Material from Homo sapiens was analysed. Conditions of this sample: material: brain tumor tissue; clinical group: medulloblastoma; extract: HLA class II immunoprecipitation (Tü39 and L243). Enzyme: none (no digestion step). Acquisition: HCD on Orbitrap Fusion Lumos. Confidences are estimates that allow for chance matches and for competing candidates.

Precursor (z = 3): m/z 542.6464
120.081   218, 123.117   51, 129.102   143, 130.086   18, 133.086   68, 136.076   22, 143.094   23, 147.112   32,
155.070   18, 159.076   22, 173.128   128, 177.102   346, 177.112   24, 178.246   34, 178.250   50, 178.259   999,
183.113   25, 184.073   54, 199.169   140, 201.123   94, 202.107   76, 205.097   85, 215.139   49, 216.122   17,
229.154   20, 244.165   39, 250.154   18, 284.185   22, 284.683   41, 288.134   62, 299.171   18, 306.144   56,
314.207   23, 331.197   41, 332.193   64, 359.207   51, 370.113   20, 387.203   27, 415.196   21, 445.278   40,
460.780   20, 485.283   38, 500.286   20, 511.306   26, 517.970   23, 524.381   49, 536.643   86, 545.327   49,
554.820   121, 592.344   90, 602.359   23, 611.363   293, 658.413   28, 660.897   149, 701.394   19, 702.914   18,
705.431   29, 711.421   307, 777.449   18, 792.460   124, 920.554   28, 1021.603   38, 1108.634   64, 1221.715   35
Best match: GFTVLSTKSLFLGQK - 99%
Modifications: none
Formula: C76H124N18O21
Precursor mass error: -0.9 ppm
Explained intensity: 57%
Assigned peaks:
mz,ion
120.08,Imm-F
129.10,y1-H2O
130.09,y1-NH3
147.11,y1
173.13,int TV-CO
177.10,a2
183.11,int TV-H2O
201.12,int TV
205.10,b2
288.13,b3-H2O
299.17,int LGQ
306.14,b3
314.21,int TVL
332.19,y3
387.20,b4-H2O
445.28,y4
460.78,y8++
500.29,b5-H2O
511.31,y9++
536.64,prec-H2O+++
554.82,y10++
592.34,y5
602.36,y11-H2O++
611.36,y11++
660.90,y12++
702.91,y13-NH3++
705.43,y6
711.42,y13++
792.46,y7
920.55,y8
1021.60,y9
1108.63,y10
1221.72,y11